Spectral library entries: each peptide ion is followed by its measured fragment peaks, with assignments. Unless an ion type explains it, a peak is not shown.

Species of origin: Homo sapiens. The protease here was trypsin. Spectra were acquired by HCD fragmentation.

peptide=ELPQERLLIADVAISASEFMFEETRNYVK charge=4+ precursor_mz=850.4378
130.086 | 130 y_1-NH3
147.113 | 160 y_1
157.134 | 156 int(IA-CO)
185.128 | 184 int(IA)
215.139 | 999 a_2
225.124 | 150 b_2-H2O
226.118 | 209 int(PQ)
243.134 | 204 b_2
246.181 | 166 y_2
286.139 | 244 int(ADV)
300.156 | 303 int(IAD)
355.162 | 139 int(PQE)
357.179 | 120 int(ADVA)
481.277 | 124 b_8-H2O 2+
490.284 | 170 b_8 2+
511.262 | 180 int(PQER)
624.344 | 238 int(PQERL)
679.394 | 111 y_5
735.379 | 257 b_6-H2O
737.433 | 486 int(PQERLL)
780.437 | 278 y_6
840.386 | 278 y_13 2+
848.462 | 425 b_7-H2O
866.475 | 240 b_7
875.909 | 364 y_14 2+
909.480 | 226 y_7
919.424 | 804 y_15 2+
961.546 | 676 b_8-H2O
975.967 | 619 y_16 2+
979.554 | 443 b_8
1011.486 | 596 y_17 2+
1038.529 | 326 y_8
1061.024 | 165 y_18 2+
1074.634 | 212 b_9-H2O
1092.639 | 178 b_9
1118.532 | 188 y_19 2+
1154.055 | 147 y_20 2+
1185.587 | 348 y_9
1260.696 | 241 b_11-H2O
1278.704 | 207 b_11
1316.627 | 224 y_10
1463.687 | 138 y_11
ID confidence: 0.99

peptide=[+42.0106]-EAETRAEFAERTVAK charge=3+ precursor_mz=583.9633
102.054 | 129 E immonium
120.081 | 143 F immonium
129.102 | 300 y_1-H2O
130.086 | 300 y_1-NH3
144.065 | 261 a_1
147.112 | 445 y_1
215.103 | 223 a_2
218.149 | 159 y_2
225.087 | 101 b_2-H2O
243.099 | 98 b_2
287.688 | 56 y_5 2+
460.256 | 48 y_12 3+
461.263 | 72 y_8 2+
577.959 | 999 precursor-H2O 3+
681.366 | 86 y_12-NH3 2+
689.871 | 205 y_12 2+
703.412 | 82 y_6
708.320 | 36 b_12-H2O 2+
745.385 | 114 y_13-H2O 2+
745.889 | 220 y_13-NH3 2+
754.394 | 651 y_13 2+
757.869 | 74 b_13-H2O 2+
758.371 | 95 b_13-NH3 2+
766.871 | 282 b_13 2+
774.449 | 111 y_7
780.911 | 75 y_14-H2O 2+
789.914 | 479 y_14 2+
793.380 | 238 b_14-H2O 2+
802.389 | 650 b_14 2+
829.366 | 109 b_7
921.518 | 76 y_8
976.434 | 37 b_8
1050.571 | 53 y_9
1121.596 | 35 y_10
ID confidence: 0.99